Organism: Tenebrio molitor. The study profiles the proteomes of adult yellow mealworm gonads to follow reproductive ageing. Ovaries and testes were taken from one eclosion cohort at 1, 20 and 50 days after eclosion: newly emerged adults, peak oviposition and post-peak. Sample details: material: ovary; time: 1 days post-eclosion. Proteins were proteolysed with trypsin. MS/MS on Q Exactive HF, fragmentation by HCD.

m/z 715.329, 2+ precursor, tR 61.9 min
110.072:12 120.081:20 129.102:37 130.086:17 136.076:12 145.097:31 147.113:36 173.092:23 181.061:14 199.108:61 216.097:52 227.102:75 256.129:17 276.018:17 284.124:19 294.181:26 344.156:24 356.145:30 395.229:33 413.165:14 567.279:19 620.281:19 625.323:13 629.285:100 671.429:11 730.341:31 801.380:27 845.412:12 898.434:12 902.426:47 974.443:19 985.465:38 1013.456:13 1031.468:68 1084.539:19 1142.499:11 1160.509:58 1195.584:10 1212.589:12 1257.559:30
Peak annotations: 147.113 y1, 294.181 y2, 395.229 y3, 567.279 y4, 730.341 y5, 801.380 y6, 902.426 y7, 1031.468 y8, 1160.509 y9, 1257.559 y10, 173.092 b2, 129.102 y1-H2O, 130.086 y1-NH3, 1013.456 y8-H2O, 1142.499 y9-H2O, 620.281 y10-H2O²⁺, 145.097 a2, 199.108 internal TP, 227.102 internal PE, 356.145 internal PEE, 120.081 imm(F), 136.076 imm(Y)
Sequence: ATPEETAYD[Carbamidomethyl]TFK (probable)
Elemental formula: C63H92N14O24 | Share of listed intensity explained: 64% | Backbone bonds with an ion: 10 of 11 | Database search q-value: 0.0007 | Residues whose order the peaks leave open: A1-T2